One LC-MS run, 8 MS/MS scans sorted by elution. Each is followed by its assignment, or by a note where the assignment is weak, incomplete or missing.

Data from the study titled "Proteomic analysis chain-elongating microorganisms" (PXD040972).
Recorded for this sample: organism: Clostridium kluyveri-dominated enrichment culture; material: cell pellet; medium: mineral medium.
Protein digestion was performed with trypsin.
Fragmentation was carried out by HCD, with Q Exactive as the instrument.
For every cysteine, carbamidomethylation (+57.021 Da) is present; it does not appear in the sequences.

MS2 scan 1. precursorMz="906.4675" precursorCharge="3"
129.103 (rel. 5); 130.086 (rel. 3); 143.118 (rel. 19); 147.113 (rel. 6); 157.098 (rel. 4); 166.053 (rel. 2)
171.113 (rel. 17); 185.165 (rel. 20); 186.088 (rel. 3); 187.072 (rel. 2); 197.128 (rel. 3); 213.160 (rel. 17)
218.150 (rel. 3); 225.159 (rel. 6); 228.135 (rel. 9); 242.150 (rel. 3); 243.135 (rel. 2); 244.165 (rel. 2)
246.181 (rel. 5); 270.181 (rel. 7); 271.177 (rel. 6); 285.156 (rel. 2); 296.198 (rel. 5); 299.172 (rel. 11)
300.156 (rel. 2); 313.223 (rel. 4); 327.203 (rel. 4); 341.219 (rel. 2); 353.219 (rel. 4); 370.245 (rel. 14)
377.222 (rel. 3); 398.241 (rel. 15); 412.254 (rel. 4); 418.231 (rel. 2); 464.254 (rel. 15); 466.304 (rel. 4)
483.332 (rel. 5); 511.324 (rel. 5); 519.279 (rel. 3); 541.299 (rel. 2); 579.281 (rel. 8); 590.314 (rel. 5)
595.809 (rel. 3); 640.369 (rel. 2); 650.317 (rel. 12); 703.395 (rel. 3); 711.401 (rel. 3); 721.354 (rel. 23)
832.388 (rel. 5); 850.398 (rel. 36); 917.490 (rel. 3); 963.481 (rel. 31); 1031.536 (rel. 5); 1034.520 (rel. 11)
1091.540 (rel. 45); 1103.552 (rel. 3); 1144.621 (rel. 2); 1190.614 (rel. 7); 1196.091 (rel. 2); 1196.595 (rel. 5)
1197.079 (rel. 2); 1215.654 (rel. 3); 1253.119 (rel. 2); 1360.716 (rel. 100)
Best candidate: no reliable match

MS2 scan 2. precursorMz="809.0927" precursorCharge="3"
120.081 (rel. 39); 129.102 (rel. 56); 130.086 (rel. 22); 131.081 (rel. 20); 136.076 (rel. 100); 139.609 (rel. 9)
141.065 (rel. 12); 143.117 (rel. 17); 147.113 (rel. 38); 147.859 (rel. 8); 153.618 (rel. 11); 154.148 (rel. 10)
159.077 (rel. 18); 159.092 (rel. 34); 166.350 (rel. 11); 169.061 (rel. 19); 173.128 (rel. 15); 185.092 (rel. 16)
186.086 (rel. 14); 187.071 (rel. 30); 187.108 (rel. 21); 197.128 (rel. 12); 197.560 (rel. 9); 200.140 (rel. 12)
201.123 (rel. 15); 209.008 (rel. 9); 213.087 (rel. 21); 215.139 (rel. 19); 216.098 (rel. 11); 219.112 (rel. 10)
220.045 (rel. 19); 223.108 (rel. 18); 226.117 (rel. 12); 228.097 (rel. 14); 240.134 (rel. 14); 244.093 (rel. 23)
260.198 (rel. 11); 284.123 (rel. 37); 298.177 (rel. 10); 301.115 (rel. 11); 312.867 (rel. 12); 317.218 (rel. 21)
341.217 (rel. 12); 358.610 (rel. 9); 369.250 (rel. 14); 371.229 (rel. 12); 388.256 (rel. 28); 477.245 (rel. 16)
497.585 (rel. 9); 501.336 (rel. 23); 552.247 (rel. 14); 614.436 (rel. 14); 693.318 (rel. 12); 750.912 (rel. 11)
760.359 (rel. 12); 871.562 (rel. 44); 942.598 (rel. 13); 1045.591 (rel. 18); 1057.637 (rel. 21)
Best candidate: YNKAPDAISASSYN[Deamidated]AGSLLIAAVK
P(correct): 85%
Other candidates: another sequence or form (15%)
Molecular formula: C108H173N27O36; Backbone bonds with an ion: 9 of 23; Order taken from the database: Y1-A4, P5-A7, I8-Y13, G16-L19, A22-V23
Peak labels: {"136.076": "immonium Y", "129.102": "y1-H2O", "871.562": "y9", "147.113": "y1", "284.123": "internal APD", "388.256": "y4", "244.093": "internal N[Deamidated]AG", "501.336": "y5", "130.086": "y1-NH3", "317.218": "y3", "1057.637": "y11", "477.245": "b4", "369.250": "internal LIAA", "942.598": "y10", "760.359": "b7", "371.229": "y4-NH3", "216.098": "internal AGS"}

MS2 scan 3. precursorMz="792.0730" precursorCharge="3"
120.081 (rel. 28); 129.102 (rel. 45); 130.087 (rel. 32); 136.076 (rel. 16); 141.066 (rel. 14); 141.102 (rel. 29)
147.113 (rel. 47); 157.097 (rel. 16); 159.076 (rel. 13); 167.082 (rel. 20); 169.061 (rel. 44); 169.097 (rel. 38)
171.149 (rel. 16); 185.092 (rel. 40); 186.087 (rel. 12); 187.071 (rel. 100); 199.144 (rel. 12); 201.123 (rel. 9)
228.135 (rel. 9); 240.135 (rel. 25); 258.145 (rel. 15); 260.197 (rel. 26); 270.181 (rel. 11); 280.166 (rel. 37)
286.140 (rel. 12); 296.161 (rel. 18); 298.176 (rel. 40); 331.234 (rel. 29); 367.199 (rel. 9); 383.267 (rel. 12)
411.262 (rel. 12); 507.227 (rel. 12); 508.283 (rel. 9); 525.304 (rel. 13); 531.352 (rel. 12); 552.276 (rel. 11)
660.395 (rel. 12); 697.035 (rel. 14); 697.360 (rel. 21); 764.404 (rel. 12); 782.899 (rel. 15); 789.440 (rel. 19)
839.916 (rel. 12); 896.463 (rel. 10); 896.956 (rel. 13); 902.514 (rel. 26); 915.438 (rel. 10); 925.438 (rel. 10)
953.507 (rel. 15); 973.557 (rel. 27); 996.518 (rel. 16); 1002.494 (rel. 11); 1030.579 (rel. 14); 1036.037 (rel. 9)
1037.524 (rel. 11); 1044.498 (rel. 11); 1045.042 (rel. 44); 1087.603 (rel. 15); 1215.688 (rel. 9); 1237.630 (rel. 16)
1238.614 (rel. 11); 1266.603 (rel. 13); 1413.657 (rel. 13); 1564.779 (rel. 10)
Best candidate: EGVPSIINPDDKNALEESIALK with a sodium ion in place of a proton (+21.982 Da) (unlocalised)
P(correct): 90%
Peak labels: {"187.071": "b2", "147.113": "y1", "129.102": "y1-H2O", "1045.042": "y19++", "169.061": "b2-H2O", "185.092": "internal PS", "298.176": "internal PSI", "280.166": "internal PSI-H2O", "130.087": "y1-NH3", "331.234": "y3", "973.557": "y9", "902.514": "y8", "260.197": "y2", "167.082": "internal PS-H2O", "789.440": "y7", "157.097": "internal GV", "996.518": "y18++", "1087.603": "y10", "782.899": "y14++", "258.145": "a3", "697.035": "y19+++", "896.956": "y16++ isotope", "525.304": "internal PSIIN", "159.076": "a2", "839.916": "y15++", "411.262": "internal PSII", "531.352": "y5", "660.395": "y6", "286.140": "b3", "186.087": "internal NA", "1044.498": "b10", "896.463": "y16++", "1564.779": "y14", "228.135": "internal IN", "1036.037": "y19-H2O++", "201.123": "internal SI", "1215.688": "y11"}

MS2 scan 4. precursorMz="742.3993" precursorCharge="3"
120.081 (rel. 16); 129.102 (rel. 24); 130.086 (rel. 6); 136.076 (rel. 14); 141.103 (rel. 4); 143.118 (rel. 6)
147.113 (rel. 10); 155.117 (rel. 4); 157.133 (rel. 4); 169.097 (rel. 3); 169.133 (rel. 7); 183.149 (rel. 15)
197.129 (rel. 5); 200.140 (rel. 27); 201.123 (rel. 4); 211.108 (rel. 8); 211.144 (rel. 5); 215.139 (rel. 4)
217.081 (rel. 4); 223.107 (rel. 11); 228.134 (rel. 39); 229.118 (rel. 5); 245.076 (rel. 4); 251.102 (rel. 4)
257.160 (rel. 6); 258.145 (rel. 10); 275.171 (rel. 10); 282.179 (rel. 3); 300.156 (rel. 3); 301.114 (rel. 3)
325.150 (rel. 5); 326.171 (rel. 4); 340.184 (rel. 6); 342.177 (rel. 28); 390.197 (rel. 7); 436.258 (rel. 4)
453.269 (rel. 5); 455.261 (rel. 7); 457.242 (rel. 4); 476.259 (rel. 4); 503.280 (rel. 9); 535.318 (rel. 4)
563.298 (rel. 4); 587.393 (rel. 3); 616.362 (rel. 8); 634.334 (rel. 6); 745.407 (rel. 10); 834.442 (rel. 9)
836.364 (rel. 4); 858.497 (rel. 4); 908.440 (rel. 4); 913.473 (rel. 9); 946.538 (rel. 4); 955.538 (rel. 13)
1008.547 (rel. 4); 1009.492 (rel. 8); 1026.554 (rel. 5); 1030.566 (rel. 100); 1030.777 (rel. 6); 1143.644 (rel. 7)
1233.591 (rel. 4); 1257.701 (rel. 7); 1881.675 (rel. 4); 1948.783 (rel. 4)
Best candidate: AKVNNTLDGIENPIELLDQK picked at isotope +1
P(correct): 98%
Molecular formula: C96H162N26O34; Backbone bonds with an ion: 11 of 19; Order taken from the database: A1-K2, V3-G9, E11-N12
Peak labels: {"200.140": "b2", "129.102": "y1-H2O", "955.538": "y8", "258.145": "y2-NH3", "745.407": "y6", "275.171": "y2", "147.113": "y1", "913.473": "b9", "503.280": "y4", "616.362": "y5", "390.197": "y3", "257.160": "y2-H2O", "130.086": "y1-NH3", "340.184": "internal PIE", "453.269": "internal PIEL", "1026.554": "b10", "858.497": "y7", "1008.547": "b10-H2O", "457.242": "b9++", "141.103": "b3-H2O++", "300.156": "internal GIE", "282.179": "b3-NH3"}

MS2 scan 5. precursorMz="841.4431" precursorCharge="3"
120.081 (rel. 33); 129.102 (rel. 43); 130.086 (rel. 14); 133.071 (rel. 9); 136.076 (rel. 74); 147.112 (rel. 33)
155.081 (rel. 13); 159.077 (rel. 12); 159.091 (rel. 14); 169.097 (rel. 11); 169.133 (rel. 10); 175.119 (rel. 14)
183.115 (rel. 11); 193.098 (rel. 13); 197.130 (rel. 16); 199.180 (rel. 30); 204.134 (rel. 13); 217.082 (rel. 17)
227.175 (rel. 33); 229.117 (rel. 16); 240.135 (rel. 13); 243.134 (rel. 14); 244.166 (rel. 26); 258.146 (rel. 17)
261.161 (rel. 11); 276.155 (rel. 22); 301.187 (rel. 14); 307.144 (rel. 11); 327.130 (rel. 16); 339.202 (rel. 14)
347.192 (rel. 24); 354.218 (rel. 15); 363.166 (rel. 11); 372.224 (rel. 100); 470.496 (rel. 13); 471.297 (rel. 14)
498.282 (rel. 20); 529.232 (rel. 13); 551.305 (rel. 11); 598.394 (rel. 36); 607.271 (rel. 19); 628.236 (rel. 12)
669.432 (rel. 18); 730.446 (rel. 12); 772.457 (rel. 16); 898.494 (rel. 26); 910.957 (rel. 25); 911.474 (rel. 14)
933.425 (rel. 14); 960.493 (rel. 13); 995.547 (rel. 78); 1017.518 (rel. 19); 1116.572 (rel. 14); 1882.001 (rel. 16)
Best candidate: ILIDEGSLQCAVIDPGGDAPQIIK
P(correct): 90%
Molecular formula: C110H184N28O37S; Backbone bonds with an ion: 7 of 23; Cleavage: one end was not made by the enzyme; Order taken from the database: I3-G6, S7-D14, G16-D18, P20-I23
Peak labels: {"995.547": "y10", "129.102": "y1-H2O", "598.394": "y5", "227.175": "b2", "147.112": "y1", "199.180": "a2", "898.494": "y9", "498.282": "y10++", "669.432": "y6", "258.146": "internal GSL", "327.130": "internal DPGG", "1882.001": "y18", "130.086": "y1-NH3", "339.202": "internal PQI", "240.135": "internal GSL-H2O"}

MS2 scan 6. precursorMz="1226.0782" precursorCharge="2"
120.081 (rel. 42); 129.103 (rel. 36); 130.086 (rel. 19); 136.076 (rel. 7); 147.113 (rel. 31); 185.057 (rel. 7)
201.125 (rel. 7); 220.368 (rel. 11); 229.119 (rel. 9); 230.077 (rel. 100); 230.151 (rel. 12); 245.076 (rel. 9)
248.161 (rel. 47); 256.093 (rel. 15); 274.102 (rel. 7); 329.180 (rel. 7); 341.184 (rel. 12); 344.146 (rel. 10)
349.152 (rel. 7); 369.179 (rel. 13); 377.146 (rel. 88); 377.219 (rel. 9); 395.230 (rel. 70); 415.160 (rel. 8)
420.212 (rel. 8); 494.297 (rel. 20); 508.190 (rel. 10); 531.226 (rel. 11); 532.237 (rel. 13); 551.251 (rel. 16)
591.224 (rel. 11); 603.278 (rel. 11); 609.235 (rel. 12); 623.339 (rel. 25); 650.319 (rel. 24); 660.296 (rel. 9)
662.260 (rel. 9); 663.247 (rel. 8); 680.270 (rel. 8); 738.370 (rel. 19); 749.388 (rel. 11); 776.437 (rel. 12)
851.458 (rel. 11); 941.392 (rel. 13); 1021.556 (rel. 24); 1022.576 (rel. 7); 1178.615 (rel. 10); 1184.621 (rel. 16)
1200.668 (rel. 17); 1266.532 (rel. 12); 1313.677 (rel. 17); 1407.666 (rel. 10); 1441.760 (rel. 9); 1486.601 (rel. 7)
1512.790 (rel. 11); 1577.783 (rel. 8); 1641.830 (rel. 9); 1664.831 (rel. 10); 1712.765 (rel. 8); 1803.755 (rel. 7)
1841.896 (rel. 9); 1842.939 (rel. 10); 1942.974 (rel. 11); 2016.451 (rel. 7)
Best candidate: DNFMTAEEAKEYGLIDEVFTK picked at isotope +1
P(correct): 99%
Molecular formula: C109H164N24O38S; Backbone bonds with an ion: 19 of 20; Order taken from the database: D1-N2
Peak labels: {"230.077": "b2", "377.146": "b3", "395.230": "y3", "248.161": "y2", "120.081": "immonium F", "129.103": "y1-H2O", "147.113": "y1", "623.339": "y5", "1021.556": "y9", "494.297": "y4", "738.370": "y6", "130.086": "y1-NH3", "1313.677": "y11", "1184.621": "y10", "609.235": "b5", "1266.532": "b11", "230.151": "y2-H2O", "1512.790": "y13", "591.224": "b5-H2O", "851.458": "y7", "1942.974": "y17", "508.190": "b4", "344.146": "internal DEV", "1641.830": "y14", "229.119": "internal ID", "245.076": "internal DE", "1441.760": "y12", "662.260": "b6-H2O", "377.219": "y3-H2O", "1841.896": "y16", "680.270": "b6", "1712.765": "b15", "663.247": "b6-NH3", "349.152": "a3", "1486.601": "b13", "136.076": "immonium Y", "201.125": "internal ID-CO", "329.180": "internal EAK"}

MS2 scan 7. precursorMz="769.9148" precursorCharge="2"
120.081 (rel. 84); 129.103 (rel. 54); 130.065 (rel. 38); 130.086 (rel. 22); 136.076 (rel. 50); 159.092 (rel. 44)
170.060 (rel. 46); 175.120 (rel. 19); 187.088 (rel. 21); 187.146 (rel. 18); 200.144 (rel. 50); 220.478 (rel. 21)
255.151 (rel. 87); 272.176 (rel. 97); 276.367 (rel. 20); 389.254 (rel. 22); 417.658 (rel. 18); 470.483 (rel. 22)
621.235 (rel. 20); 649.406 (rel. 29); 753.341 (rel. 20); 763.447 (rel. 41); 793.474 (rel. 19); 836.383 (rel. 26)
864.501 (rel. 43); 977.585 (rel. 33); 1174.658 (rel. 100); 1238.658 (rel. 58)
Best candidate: WLGGM[Oxidation]LTNFLTIR picked at isotope +1
P(correct): 99%
Molecular formula: C71H112N18O18S; Backbone bonds with an ion: 7 of 12; Order taken from the database: W1-L2, G3-M5, F9-L10, T11-I12
Peak labels: {"1174.658": "y11-CH4SO", "272.176": "a2", "120.081": "immonium F", "1238.658": "y11", "159.092": "immonium W", "864.501": "y7", "763.447": "y6", "977.585": "y8", "649.406": "y5", "389.254": "y3", "175.120": "y1"}

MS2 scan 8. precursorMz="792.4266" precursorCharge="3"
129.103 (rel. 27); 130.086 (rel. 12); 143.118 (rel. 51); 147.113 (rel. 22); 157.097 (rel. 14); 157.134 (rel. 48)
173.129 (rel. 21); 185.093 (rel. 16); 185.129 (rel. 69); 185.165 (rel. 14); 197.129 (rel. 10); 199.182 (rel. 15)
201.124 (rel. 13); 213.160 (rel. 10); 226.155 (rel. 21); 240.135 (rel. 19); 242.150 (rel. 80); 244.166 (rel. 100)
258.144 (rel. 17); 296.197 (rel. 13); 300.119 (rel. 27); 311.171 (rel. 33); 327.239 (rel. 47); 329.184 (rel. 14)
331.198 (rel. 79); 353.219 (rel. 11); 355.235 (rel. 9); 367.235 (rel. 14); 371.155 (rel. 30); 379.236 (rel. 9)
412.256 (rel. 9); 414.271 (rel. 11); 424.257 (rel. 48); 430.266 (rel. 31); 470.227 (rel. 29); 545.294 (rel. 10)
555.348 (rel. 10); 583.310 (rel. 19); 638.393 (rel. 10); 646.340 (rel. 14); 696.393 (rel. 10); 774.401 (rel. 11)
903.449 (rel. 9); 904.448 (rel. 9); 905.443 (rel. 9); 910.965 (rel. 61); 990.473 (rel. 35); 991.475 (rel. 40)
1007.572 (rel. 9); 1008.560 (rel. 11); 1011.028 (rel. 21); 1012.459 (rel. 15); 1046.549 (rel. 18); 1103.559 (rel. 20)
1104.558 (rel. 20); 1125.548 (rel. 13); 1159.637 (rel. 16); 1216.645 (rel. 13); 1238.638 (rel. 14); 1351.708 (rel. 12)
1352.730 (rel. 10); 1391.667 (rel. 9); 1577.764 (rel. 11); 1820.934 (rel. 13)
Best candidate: LAGISIPSDAVILLSEQTDVSPK and a sodium ion in place of a proton (+21.982 Da), position not fixed by the fragments
P(correct): 90%
Peak labels: {"244.166": "y2", "242.150": "b3", "331.198": "y3", "185.129": "b2", "910.965": "y17++", "424.257": "b5-H2O", "157.134": "a2", "327.239": "a4", "991.475": "y9 isotope", "990.473": "y9", "430.266": "y4", "129.103": "y1-H2O", "147.113": "y1", "173.129": "internal IS-CO", "1011.028": "y19++", "226.155": "y2-H2O", "1104.558": "y10 isotope", "1103.559": "y10", "240.135": "internal GIS-H2O", "1046.549": "b11", "258.144": "internal GIS", "1159.637": "b12", "185.093": "internal PS", "646.340": "y6", "185.165": "internal VI-CO", "157.097": "y3-H2O++", "329.184": "internal AGIS", "201.124": "internal IS", "1216.645": "y11", "1820.934": "y17", "130.086": "y1-NH3", "774.401": "y7", "555.348": "b6", "213.160": "internal VI", "545.294": "y5", "905.443": "y8 2nd isotope", "412.256": "y4-H2O", "904.448": "y8 isotope", "903.449": "y8", "355.235": "b4"}